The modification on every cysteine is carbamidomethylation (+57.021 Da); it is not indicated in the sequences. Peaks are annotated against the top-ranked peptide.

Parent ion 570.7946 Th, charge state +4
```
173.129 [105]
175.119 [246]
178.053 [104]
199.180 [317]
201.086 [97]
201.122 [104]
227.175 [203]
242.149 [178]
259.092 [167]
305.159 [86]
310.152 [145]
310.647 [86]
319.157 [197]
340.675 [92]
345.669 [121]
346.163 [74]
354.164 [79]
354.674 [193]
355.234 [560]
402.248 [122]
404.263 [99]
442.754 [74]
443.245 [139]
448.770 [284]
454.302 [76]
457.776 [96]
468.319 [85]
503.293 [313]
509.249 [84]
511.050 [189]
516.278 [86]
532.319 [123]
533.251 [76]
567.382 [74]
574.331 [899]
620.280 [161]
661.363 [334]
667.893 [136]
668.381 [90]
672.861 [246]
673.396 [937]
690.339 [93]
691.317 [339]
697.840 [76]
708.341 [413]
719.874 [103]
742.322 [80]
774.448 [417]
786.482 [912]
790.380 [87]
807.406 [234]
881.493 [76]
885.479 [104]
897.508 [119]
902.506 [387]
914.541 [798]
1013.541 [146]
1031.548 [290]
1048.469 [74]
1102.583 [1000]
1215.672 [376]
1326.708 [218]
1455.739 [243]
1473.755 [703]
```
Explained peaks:
175.119 y1+ +R
404.263 y3+ +TK
532.319 y4+ +Q
661.363 y5+ +E
774.448 y6+ +L
902.506 y7+ +Q
1031.548 y8+ +E
516.278 y8++
1102.583 y9+ +A
1215.672 y10+ +L
672.861 y11++ +E
1473.755 y12+ +E
509.249 b4+
319.157 b5++ +Q
708.341 b6+ +A
354.674 b6++
807.406 b7+ +V
533.251 b9++ +EE
885.479 y7-NH3+
442.754 y7-H2O++
443.245 y7-NH3++
1013.541 y8-H2O+
1326.708 y11-H2O+
1455.739 y12-H2O+
620.280 b5-NH3+
310.152 b5-H2O++
310.647 b5-NH3++
690.339 b6-H2O+
691.317 b6-NH3+
345.669 b6-H2O++
346.163 b6-NH3++
790.380 b7-NH3+
1048.469 b9-NH3+
201.086 AE internal
242.149 QL internal
259.092 EE internal
Leading candidate: QK[Formyl]HSQAVEELAEQLEQTKR (confidence 0.85)
Formula: C95H158N30O35
Backbone bonds with an ion: 14 of 18
Measured neutral mass: 2279.149 Da

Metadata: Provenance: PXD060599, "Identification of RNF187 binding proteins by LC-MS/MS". Sample source (organism): Homo sapiens. Conditions of this sample: strain: human spermatogonial stem cell line; material: cell lysate immunoprecipitate; treatment: GFP control (anti-Flag IP); genotype: GFP control plasmid; medium: DMEM/F-12 with 10% FBS; extract: anti-Flag immunoprecipitation, in-gel tryptic digest. The peptides result from digestion with trypsin. Instrument | Orbitrap Fusion Lumos. Fragment m/z values are singly charged equivalents where a charge could be assigned, and as recorded otherwise.